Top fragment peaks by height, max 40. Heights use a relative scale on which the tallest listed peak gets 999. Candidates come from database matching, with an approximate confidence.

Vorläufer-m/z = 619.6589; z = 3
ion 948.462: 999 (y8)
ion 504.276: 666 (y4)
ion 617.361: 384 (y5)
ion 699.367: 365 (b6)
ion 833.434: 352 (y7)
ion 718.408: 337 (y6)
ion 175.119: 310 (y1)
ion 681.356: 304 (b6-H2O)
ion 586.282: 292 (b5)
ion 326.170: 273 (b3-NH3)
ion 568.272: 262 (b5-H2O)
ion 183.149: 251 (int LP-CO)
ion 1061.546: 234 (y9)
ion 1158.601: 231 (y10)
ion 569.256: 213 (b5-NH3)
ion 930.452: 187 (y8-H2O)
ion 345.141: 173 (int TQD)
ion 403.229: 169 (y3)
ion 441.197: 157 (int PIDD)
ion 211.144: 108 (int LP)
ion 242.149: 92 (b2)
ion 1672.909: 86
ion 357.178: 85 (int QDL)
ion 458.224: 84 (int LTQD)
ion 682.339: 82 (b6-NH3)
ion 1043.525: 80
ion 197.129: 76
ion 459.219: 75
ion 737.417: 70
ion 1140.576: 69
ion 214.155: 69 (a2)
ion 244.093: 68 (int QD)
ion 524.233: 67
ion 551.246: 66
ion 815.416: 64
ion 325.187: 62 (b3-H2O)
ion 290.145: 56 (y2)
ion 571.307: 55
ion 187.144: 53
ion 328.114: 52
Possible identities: {"QLTQDLPIDDTLTLDR": "95%"}
Modifications: none; Explained intensity: 89%; Source protein: Alkaline phosphatase (SMACR_01952, A0A8S8ZLL2); Residues: 117-132; Protein's organism: Sordaria macrospora; Order not shown by the fragments: Q1-L2, T3-D5

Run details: The sample originates from Sordaria macrospora. The sample: strain: R19027 (wild type); genotype: wild type; genome: PRJNA391581; material: mycelium; time: 7 days; medium: BMM liquid medium; method: trypsin digestion, pH 8. Cleaved with trypsin.